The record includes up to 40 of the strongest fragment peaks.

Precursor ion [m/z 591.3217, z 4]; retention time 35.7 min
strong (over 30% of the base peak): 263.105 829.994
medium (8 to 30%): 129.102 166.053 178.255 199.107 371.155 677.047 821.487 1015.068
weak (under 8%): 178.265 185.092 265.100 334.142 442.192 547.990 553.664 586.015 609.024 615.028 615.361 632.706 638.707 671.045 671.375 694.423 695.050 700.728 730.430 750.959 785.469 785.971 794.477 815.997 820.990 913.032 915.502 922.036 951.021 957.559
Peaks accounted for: y1 +M[Oxidation] 166.05; y2 +P 263.11; y3 +A 334.14; b14 2+ 694.42; b15 2+ +I 750.96; b16 2+ +S 794.48; b17 2+ +A 829.99; b17 3+ 553.66; b18 3+ +P 586.02; b19 2+ +S 922.04; b19 3+ 615.03; b20 2+ +A 957.56; b20 3+ 638.71; b21 2+ +D 1015.07; b21 3+ 677.05; b22 3+ +A 700.73; y2-CH4SO 199.11; b16-H2O 2+ 785.47; b16-NH3 2+ 785.97; b17-H2O 2+ 820.99; b17-NH3 2+ 821.49; b19-H2O 2+ 913.03; PS internal 185.09; PSAD internal 371.16; PSADA internal 442.19; b19 3+ M+1 615.36
Interpretation: KAGAHLQGGAKRVIISAPSADAPM[Oxidation]
Assignment confidence: fairly high, 90%
Mass error: -0.4 ppm | Explained intensity: 80% | Bond coverage: 10 of 23 | From protein: Glyceraldehyde-3-phosphate dehydrogenase (GAPDH, P04406) | Organism: Homo sapiens | Observed mass: 2361.258 Da | Order not fixed by the main ion series: K1-I14

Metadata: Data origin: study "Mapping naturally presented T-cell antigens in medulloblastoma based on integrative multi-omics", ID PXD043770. The sample was obtained from Homo sapiens. Immunopeptidomics atlas of medulloblastoma: HLA class I and class II peptides were immunoprecipitated from tumors of patients and sequenced by LC-MS/MS to find tumor-associated antigens, compared against a benign immunopeptidome database and integrated with transcriptomic and epigenetic data. Each tumor gives HLA class I and, for some, class II eluates, often with repeated injections. Sample conditions: material: brain tumor tissue; clinical group: medulloblastoma; extract: HLA class II immunoprecipitation (Tü39 and L243). The spectra come from peptides that were not subjected to protease digestion. Recorded with HCD fragmentation (instrument: Orbitrap Fusion Lumos).